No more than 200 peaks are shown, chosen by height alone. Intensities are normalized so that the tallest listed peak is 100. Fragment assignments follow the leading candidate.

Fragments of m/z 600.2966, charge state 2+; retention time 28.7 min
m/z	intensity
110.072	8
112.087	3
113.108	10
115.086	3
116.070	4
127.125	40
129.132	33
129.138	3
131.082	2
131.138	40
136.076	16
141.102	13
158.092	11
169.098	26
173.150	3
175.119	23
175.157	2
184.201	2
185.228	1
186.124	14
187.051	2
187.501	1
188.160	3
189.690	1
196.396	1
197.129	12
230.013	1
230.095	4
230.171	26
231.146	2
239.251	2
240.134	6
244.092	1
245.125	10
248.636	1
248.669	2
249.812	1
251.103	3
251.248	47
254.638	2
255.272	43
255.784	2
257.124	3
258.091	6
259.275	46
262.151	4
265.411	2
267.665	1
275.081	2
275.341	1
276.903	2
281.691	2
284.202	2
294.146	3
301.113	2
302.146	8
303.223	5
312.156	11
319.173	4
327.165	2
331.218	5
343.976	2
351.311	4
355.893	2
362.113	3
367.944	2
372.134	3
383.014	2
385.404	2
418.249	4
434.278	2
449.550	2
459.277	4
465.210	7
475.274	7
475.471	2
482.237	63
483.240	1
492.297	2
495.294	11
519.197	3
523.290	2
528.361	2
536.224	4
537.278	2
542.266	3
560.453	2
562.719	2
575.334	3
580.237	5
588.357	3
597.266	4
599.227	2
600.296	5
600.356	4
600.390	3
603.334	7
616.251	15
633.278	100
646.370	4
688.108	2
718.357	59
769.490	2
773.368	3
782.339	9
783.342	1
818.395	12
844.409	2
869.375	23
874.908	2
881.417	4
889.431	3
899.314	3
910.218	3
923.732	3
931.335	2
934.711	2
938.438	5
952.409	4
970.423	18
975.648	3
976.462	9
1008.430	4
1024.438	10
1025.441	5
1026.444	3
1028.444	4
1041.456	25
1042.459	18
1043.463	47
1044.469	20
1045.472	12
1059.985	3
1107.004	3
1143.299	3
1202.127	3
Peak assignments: imm. R-NH3 = 112.087; reporter ion = 127.125; reporter ion = 129.132; reporter ion = 129.138; reporter ion = 131.138; imm. Y = 136.076; y(1)-NH3 = 158.092; y(1) = 175.119; cleaved tag = 230.171; y(2)-NH3 = 245.125; y(2) = 262.151; internal GQD = 301.113; y(3)-NH3 = 302.146; a(1) = 303.223; y(3) = 319.173; b(1) = 331.218; b(2) = 418.249; y(4)-NH3 = 465.210; b(3) = 475.274; y(4) = 482.237; y(4) isotope = 483.240; a(4) = 575.334; y(5)-NH3 = 580.237; y(5) = 597.266; parent 2+ = 600.296; b(4) = 603.334; b(5) = 718.357; y(7) = 782.339; y(7) isotope = 783.342; y(8) = 869.375; b(6) = 881.417; b(7) = 938.438
Call: [+229.1629]-TSGQDYGSR
Confidence: near certain
Modifications: a TMT 6/10/11-plex tag on the N-terminus
Monoisotopic mass: 1198.5781 Da
Cleavages seen: 8 of 8
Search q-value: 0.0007
Order not shown by the fragments: none

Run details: Biological source: Mytilus galloprovincialis. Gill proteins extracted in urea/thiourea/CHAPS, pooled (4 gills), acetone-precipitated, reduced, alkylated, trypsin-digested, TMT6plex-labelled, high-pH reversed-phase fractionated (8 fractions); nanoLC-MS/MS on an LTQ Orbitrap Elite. Experimental condition: run type: fraction series; material: gills; mixed conditions: control, solvent control (acetone) and TDCPP 10 µg/L at 7 and 28 days; extract: high pH reversed-phase peptide fraction; fraction: fraction 1. The protease used was trypsin. Instrument = LTQ Orbitrap Elite.